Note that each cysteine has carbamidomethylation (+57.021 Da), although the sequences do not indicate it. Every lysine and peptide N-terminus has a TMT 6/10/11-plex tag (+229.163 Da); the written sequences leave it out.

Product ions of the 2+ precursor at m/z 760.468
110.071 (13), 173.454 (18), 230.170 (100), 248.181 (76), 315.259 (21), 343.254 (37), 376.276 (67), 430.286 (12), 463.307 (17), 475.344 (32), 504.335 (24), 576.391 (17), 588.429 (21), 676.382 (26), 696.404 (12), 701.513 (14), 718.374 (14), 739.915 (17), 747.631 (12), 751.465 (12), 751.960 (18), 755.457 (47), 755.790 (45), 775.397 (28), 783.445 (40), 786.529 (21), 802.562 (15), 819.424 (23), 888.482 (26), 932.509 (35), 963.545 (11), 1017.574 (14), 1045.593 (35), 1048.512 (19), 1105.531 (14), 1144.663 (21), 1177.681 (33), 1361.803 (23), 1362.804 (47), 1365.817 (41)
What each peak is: intact tag = 230.17, a1 = 315.26, b1 = 343.25, y1 = 376.28, b2 = 430.29, y2 = 475.34, y3 = 588.43, y4 = 701.51, b4 = 718.37, prec-H2O^2 = 751.47, prec-NH3^2 = 751.96, y5 = 802.56, b5 = 819.42, b6 = 932.51, b7 = 1045.59, b8 = 1144.66, y8 = 1177.68
Candidate: ISCQTLIVK
Confidence: high
Alternatives: nothing close
Elemental formula: C62[13C]8H124N14[15N]2O18S | Monoisotopic mass: 1518.9209 Da | Intensity explained: 46% | Backbone bonds with an ion: 7 of 8 | Protein: Glycoprotein integral membrane protein 1 (GINM1, Q9NU53) | Position in protein: 86-94 | Organism: Homo sapiens | Residues the ladder does not order: C3-Q4

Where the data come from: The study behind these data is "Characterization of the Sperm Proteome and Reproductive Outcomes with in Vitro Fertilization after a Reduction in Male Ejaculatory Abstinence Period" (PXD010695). The sample was taken from Homo sapiens. Sample details: material: sperm from semen; clinical group: normal. enzyme=trypsin. Measured on Orbitrap Fusion (HCD).